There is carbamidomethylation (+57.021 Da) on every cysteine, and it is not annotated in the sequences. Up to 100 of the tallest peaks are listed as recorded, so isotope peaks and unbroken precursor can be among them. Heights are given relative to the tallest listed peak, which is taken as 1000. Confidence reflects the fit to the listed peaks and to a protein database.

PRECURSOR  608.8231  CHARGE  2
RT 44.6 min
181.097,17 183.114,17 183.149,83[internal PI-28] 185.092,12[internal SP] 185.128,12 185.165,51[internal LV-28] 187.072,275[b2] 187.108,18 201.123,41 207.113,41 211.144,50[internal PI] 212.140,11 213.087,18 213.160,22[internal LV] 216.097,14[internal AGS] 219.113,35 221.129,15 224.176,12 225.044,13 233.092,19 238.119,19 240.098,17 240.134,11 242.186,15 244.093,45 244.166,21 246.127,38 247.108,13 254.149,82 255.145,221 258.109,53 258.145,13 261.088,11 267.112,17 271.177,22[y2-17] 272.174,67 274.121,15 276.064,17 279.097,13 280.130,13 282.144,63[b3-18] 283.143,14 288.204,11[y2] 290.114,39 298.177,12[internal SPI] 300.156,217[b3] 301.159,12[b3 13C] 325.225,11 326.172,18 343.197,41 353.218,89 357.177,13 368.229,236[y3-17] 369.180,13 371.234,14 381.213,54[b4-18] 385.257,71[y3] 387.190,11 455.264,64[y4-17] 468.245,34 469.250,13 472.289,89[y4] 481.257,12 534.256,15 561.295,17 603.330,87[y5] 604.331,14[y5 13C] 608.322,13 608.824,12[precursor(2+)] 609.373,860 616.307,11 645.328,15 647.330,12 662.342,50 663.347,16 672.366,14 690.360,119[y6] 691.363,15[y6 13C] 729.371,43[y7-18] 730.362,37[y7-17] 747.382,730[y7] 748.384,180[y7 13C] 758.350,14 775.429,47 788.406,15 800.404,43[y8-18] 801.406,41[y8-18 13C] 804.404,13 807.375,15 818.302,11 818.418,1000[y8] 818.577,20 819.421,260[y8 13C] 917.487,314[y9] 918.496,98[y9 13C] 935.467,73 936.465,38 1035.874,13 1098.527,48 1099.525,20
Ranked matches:
- EGLVAGSMSPIR (0.99)
PTMs: none
Formula: C51H89N15O17S
Matched intensity: 62%
Backbone bonds with an ion: 9 of 11
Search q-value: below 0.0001
Taxon: Leishmania mexicana
Order taken from the database: E1-G2, I11-R12

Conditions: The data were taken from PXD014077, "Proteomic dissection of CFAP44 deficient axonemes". The sample originates from Leishmania mexicana MHOM/GT/2001/U1103. The study asks how loss of the axonemal protein CFAP44 changes the protein composition of the Leishmania mexicana flagellar axoneme. Flagellar skeletons were purified from CFAP44 knockout promastigotes and the parental Cas9 T7 line and compared by label-free quantitative proteomics. Conditions of this sample: strain: MHOM/GT/2001/U1103 Cas9 T7; material: flagellar skeletons (axonemes) of promastigotes; genotype: parental (Cas9 T7); extract: detergent- and salt-insoluble flagellar skeleton fraction. Proteolysis was carried out with trypsin. Instrument used: Q Exactive. Fragmentation used: HCD.